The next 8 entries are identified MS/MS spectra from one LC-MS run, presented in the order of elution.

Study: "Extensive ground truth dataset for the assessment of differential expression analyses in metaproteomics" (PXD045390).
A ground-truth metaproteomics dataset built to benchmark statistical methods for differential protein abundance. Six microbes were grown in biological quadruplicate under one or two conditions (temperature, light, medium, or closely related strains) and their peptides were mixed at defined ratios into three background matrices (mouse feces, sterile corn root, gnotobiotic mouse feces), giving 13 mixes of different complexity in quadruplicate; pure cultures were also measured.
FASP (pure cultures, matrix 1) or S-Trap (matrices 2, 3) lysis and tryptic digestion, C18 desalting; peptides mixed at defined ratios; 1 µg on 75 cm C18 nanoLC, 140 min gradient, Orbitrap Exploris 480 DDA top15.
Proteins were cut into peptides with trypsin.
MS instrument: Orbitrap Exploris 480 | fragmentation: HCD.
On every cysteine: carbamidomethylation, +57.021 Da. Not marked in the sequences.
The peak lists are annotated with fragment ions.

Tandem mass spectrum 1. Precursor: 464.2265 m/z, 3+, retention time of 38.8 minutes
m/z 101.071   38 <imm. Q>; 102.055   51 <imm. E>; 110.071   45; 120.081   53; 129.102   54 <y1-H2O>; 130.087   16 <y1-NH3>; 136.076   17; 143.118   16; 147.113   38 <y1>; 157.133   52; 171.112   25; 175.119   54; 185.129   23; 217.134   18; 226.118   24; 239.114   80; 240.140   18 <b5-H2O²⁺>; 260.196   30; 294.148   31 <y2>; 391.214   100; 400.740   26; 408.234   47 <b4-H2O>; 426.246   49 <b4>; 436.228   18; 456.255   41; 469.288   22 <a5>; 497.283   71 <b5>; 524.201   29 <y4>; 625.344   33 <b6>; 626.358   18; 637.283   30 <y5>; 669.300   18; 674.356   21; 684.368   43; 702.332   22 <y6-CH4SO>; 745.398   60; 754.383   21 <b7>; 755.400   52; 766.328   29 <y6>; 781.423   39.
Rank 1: RAPTAQELDDM[Oxidation]K [0.99]
Modified residues: oxidation on M11; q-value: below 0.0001

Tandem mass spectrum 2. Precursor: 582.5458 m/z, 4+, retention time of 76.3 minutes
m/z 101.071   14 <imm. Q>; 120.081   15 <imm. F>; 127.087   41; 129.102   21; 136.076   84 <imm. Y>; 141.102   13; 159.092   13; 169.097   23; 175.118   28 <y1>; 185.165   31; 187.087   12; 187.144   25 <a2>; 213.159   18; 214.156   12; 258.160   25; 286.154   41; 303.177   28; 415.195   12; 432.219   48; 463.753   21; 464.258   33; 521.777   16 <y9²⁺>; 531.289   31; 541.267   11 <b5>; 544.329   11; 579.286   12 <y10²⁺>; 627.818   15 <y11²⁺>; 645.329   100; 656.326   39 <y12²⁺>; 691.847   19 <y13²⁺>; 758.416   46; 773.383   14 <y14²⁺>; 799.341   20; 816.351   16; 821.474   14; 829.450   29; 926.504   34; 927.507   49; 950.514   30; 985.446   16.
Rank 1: TLNPDLQYAGPDGAAFEVHRR [0.90]
Modified residues: none; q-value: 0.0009
Further peaks fit a co-eluting peptide: VWEEANSPALNVEQR, charge 3, m/z 581.29; its peaks: b2 (286.154) | y2 (303.177) | b3 (415.195) | y3 (432.219) | y4 (531.289) | y5 (645.329) | y6 (758.416) | b7 (816.351) | y7 (829.450) | y8 (926.504)

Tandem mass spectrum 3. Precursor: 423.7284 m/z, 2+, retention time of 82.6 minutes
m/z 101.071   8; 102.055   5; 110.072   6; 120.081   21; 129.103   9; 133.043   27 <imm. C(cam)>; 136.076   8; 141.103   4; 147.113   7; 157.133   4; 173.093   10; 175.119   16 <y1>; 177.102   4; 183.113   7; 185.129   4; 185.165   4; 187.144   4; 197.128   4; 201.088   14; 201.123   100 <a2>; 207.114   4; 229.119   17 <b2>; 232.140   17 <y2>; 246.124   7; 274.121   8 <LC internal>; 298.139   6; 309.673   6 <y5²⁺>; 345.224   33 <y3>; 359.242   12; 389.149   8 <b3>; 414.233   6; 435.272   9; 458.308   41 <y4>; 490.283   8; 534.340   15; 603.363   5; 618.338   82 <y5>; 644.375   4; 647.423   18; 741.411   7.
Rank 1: DLCLLGR [0.98]
Modified residues: only the fixed ones; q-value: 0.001

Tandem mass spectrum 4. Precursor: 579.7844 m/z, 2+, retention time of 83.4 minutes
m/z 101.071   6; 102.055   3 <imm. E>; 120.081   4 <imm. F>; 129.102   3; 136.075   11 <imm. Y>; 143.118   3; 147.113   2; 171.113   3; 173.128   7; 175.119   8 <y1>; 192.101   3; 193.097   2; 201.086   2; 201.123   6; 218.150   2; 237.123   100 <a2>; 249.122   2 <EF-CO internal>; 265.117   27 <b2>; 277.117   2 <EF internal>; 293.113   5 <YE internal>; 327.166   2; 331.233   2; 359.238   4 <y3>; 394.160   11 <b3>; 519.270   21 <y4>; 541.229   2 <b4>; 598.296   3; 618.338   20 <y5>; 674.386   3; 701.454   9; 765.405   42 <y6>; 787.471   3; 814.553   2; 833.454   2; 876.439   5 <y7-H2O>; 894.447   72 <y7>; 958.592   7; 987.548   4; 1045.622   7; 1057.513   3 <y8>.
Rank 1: TYEFVCALR [0.99]
Modified residues: only the fixed ones; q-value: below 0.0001
Further peaks fit a co-eluting peptide: LSGSLGTIVIAK, charge 2, m/z 579.86; its peaks: y1 (147.113) | b2 (201.123) | y2 (218.150) | y3 (331.233) | y7 (701.454) | y10 (958.592) | y11 (1045.622)

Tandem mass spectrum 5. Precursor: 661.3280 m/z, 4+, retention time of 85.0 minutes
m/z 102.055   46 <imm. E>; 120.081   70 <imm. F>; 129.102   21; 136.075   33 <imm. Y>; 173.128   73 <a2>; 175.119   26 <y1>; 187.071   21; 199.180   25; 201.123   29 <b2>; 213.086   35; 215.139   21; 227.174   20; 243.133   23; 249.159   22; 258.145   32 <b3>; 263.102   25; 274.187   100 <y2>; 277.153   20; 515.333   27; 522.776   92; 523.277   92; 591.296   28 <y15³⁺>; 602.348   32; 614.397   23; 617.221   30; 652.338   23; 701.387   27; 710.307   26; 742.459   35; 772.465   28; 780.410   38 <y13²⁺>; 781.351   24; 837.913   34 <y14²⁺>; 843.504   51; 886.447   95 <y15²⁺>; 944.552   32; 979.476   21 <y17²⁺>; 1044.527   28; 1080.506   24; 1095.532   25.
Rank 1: SLGLNAEGEPDGTAQLYFRPHDVR [0.90]
Modified residues: none; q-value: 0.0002
Further peaks fit a co-eluting peptide: ETFTTQVLLNR, charge 2, m/z 661.36; its peaks: y5 (614.397) | y6 (742.459) | y7 (843.504) | y8 (944.552)

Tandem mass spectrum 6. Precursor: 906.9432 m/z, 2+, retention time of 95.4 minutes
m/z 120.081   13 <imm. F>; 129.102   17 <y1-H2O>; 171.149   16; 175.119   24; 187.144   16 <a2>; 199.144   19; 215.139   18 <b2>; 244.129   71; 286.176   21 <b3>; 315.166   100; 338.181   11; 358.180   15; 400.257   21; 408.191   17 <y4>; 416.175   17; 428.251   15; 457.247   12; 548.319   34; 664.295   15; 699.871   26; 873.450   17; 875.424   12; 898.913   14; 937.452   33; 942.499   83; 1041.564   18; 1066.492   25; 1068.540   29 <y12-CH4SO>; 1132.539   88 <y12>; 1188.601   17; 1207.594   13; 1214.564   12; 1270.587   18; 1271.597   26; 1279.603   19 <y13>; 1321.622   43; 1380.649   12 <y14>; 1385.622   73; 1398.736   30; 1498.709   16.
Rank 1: TIAFTFPGQGSQAVGM[Oxidation]GK [0.85]
Modified residues: oxidation on M16; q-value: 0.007
Further peaks fit a co-eluting peptide: SGVAINGFEGGQM[Oxidation]PIYR, charge 2, m/z 906.44; its peaks: y1 (175.119) | b3 (244.129) | b4 (315.166) | y2 (338.181) | b5 (428.251) | y4 (548.319) | b9 (875.424) | y8 (937.452) | y9 (1066.492) | y11 (1270.587)

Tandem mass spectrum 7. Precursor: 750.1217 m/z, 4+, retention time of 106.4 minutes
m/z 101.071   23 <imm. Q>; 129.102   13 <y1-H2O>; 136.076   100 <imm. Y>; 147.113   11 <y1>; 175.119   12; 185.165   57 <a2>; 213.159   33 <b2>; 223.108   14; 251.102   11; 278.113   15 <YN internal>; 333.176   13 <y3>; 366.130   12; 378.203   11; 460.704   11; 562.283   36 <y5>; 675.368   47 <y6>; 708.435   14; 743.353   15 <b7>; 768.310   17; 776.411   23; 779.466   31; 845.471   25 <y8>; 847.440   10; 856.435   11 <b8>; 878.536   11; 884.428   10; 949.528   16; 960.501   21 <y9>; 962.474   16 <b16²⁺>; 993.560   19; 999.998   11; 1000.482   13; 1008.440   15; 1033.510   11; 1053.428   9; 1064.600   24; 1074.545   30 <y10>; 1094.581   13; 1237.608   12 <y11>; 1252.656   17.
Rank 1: IVADTENLVKEYEQQYNDGLITQGEK [0.90]
Modified residues: none; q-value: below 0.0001
Further peaks fit a co-eluting peptide: ANSGHPGM[Oxidation]PMGMADVATVLFTK, charge 3, m/z 750.02; its peaks: b8 (768.310) | y7 (779.466) | y8 (878.536) | y9 (993.560) | b11 (1053.428) | y10 (1064.600) | y12 (1252.656)

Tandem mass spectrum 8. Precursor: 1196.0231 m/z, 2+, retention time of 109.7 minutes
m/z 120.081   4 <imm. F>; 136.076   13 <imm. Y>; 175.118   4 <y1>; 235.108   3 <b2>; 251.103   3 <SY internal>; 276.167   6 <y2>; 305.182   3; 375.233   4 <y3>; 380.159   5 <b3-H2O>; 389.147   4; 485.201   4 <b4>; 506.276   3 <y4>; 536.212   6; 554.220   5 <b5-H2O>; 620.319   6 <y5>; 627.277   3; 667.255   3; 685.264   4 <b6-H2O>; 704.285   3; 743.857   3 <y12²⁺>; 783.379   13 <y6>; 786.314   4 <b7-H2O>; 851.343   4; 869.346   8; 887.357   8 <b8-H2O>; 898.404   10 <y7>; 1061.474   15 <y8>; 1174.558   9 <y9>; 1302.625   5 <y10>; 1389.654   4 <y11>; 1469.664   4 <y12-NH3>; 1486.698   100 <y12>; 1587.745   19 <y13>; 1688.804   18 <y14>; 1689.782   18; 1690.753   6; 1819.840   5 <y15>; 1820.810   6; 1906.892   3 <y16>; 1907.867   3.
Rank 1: FSYSSMTTPSQLYDYNMVTR [0.90]
Modified residues: none; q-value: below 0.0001